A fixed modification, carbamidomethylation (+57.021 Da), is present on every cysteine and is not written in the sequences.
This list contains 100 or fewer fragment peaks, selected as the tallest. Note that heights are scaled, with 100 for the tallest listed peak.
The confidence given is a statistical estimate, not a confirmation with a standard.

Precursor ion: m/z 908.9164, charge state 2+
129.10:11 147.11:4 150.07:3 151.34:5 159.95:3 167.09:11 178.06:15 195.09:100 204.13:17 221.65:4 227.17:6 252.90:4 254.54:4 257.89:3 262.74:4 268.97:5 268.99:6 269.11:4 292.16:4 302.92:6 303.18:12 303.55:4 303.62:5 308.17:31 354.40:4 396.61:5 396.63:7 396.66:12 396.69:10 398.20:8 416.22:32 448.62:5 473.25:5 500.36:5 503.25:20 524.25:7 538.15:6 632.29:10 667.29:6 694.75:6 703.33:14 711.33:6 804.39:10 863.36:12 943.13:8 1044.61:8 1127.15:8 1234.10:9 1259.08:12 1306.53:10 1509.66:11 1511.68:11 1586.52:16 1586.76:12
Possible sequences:
#1 GHISEGM[Oxidation]LLCAESPDGK	99%
Elemental formula: C74H121N21O28S2; Calculated mass: 1815.8131 Da; Precursor mass error: +2.8 ppm; Explained intensity: 52%; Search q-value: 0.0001; Protein: Methionine--tRNA ligase (ygjH, A0A0B7GW21); Protein positions: 81-97; Precursor neutral mass: 1815.818 Da
Identified fragments: 129.10 [y1-H2O] | 147.11 [y1] | 167.09 [a2] | 195.09 [b2] | 204.13 [y2] | 227.17 [internal LL] | 308.17 [b3] | 398.20 [y4-H2O] | 416.22 [y4] | 503.25 [y5] | 524.25 [b5] | 632.29 [y6] | 703.33 [y7] | 863.36 [y8] | 1509.66 [y14]

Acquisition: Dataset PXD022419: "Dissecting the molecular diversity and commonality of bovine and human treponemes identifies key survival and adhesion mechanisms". Experimental condition: organism: Treponema phagedenis; material: cell pellet. Proteolysis: trypsin. Which instrument? Q Exactive.